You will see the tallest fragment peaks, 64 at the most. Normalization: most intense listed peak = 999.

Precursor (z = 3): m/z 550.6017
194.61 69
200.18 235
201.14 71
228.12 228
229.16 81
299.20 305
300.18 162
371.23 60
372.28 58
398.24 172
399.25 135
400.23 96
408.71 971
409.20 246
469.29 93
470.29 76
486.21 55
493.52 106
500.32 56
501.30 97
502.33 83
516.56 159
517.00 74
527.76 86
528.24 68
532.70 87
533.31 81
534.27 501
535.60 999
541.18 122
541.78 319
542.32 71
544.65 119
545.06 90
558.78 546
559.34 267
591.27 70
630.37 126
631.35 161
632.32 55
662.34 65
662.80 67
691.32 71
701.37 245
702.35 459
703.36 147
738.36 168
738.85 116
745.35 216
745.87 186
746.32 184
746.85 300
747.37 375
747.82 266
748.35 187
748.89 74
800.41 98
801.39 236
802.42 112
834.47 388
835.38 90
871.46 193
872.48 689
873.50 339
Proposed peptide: [+304.2071]-GGDGAGDNNAEGRR 0.99
Molecular formula: C57[13C]7H105N23[15N]2O26 | Error: -0.3 ppm | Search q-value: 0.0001 | Order not shown by the fragments: G1-D3, G6-D7, N9-E11, G12-R13
Fragment annotation: 194.61 [y3^2], 702.35 [y6], 408.71 [y7^2], 558.78 [y11^2], 534.27 [b3], 591.27 [b4], 662.34 [b5], 834.47 [b7], 738.36 [b13^2], 371.23 [y3-NH3], 500.32 [y4-NH3], 701.37 [b6-H2O], 691.32 [a6], 544.65 [precursor-H2O^3], 703.36 [y6 13C], 835.38 [b7 13C]

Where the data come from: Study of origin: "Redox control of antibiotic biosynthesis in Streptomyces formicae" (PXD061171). In terms of species, the sample is from Streptomyces formicae. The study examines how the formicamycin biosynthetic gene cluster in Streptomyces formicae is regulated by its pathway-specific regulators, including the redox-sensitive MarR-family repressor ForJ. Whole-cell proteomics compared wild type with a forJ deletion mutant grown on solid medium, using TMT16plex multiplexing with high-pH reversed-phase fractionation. Conditions of this sample: material: whole-cell biomass; medium: SFM agar; time: 5 days growth. The proteins were cleaved with trypsin. These are CID spectra acquired on Orbitrap Eclipse. Fragment tolerance: 0.5 m/z.